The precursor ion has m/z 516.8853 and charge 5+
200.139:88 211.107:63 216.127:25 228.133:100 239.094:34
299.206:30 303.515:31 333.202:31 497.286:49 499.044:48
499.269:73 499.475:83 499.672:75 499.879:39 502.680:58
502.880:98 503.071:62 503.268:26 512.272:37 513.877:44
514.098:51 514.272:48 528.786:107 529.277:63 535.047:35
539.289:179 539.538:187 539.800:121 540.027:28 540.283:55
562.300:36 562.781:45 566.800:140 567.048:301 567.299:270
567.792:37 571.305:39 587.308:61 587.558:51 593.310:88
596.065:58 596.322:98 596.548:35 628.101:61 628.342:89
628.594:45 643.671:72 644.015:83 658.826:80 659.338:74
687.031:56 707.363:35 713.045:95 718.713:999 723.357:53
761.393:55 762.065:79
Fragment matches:
200.139 → b2
299.206 → b3
528.786 → y9++
593.310 → y10++
643.671 → y16+++
658.826 → y11++
718.713 → y18+++
723.357 → y12++
761.393 → y19+++
Possible peptides:
* AKVQPQARKKEMEMRQLQRGPA, probability 0.90
Modifications: none; Molecular formula: C108H190N38O31S2; Share of listed intensity explained: 31%; Backbone bonds with an ion: 8 of 21; Protein: Carboxypeptidase N catalytic chain (CPN1, P15169); Protein positions: 437-458; Protein's organism: Homo sapiens; Measured neutral mass: 2579.390 Da

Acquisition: This sample is of Homo sapiens origin. Healthy donors gave serum before a meal and 3, 5, 7 and 9 h after a meal to follow how microbiota-derived (non-human) peptides in the bloodstream change over time after food intake. Serum peptidomes were searched against a combined human and human-microbiota protein database. Conditions of this sample: material: blood serum; clinical group: healthy; extract: endogenous peptides (below 10 kDa ultrafiltrate, C18 desalted). Digestion: none; peptides measured without protease treatment. The spectra were recorded on Q Exactive HF.